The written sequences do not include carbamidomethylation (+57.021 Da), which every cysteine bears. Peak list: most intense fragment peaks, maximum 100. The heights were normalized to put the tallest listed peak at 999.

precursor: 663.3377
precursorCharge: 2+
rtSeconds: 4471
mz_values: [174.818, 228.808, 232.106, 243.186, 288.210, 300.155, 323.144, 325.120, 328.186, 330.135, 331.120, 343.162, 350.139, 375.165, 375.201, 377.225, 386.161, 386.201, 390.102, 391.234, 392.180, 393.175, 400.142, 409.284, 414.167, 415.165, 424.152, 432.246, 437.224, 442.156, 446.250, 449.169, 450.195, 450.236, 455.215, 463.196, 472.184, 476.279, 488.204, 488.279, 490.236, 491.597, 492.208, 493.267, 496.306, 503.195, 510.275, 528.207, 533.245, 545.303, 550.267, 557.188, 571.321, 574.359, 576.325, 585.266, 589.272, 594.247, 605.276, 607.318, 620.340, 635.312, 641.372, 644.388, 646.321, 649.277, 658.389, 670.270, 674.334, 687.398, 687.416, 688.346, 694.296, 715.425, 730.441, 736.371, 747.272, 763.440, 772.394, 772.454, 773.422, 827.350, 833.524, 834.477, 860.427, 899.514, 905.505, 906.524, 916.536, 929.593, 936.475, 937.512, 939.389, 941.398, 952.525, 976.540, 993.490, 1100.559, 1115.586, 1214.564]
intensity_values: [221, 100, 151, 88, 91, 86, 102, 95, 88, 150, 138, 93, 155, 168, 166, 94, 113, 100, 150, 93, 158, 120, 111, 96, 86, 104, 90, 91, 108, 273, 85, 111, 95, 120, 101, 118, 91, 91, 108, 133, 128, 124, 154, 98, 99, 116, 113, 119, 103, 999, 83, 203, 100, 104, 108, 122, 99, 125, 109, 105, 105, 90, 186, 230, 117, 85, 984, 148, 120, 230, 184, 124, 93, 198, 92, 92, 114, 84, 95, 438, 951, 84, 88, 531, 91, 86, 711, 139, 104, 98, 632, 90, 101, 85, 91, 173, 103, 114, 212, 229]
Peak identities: 687.398 (y6) | 834.477 (y7) | 905.505 (y8) | 976.540 (y9) | 350.139 (b3) | 492.208 (b5)
Assignment: ADYAAFQADILK
Estimated confidence: probable, 90%
Molecular formula: C61H92N14O19
Calculated mass: 1324.6663 Da
Error: -4.1 ppm
Backbone bonds with an ion: 4 of 11
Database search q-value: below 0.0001
Source protein: Probable eukaryotic translation initiation factor 3 subunit J (SPAC3A12.13c, P87128)
Order not shown by the fragments: A1-Y3, Q7-K12
Probable second peptide in the scan: LDYYDLGIEAR, charge 2, m/z 664.33; its peaks: 375.201 (y3) | 392.180 (b3) | 488.279 (y4) | 545.303 (y5) | 658.389 (y6) | 670.270 (b5) | 936.475 (y8) | 1214.564 (y10)

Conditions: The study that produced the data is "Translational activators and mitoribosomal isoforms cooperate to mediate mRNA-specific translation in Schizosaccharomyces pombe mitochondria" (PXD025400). Species sampled: Schizosaccharomyces pombe 927. Recorded for this sample: material: mitochondria; extract: anti-cMyc immunoprecipitate. The protease used was trypsin. The instrument used was timsTOF Pro.